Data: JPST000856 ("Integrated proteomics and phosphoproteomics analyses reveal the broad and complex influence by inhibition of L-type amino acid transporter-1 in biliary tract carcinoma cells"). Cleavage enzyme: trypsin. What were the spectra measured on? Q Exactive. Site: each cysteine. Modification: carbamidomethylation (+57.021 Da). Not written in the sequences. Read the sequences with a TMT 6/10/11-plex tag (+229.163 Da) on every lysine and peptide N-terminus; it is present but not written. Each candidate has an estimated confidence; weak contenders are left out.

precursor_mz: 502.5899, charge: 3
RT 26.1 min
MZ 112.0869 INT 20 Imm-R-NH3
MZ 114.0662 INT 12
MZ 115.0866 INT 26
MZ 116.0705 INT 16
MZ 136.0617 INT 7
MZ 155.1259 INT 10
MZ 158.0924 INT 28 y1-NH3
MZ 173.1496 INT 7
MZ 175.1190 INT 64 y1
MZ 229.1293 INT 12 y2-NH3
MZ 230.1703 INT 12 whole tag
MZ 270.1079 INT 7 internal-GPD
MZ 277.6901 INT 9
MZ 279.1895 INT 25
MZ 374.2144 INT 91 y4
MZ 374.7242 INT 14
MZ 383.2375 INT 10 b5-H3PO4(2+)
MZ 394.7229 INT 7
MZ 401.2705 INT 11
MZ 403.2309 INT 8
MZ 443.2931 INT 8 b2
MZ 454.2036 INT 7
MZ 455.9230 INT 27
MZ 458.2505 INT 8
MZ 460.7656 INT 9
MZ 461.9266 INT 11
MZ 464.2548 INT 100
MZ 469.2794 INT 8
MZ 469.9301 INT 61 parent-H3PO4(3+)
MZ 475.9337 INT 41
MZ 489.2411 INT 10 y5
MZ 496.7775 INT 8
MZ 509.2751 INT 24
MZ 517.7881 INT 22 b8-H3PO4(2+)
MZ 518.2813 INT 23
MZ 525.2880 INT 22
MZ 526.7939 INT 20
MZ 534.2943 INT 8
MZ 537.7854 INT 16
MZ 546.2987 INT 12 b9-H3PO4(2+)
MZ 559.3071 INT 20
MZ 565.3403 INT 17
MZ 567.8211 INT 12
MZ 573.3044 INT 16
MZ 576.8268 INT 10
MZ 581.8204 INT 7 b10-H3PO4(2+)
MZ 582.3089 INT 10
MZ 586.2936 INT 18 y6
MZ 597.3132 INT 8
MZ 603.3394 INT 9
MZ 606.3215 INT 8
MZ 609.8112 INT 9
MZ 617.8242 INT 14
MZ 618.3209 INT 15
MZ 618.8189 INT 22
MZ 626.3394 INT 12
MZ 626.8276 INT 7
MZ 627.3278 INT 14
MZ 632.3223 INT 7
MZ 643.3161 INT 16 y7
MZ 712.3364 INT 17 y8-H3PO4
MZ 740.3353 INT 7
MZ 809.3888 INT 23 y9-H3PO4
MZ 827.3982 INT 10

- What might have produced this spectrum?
  GRRPS[Phospho]GPDGAAR - 99%

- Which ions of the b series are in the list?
  b2.

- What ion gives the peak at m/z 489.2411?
  m/z 489.2411 is labelled y5, which refers to the last 5 residues (DGAAR), charge 1+.

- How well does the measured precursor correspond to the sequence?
  Theory gives m/z 502.5894; the error is then +1.1 ppm.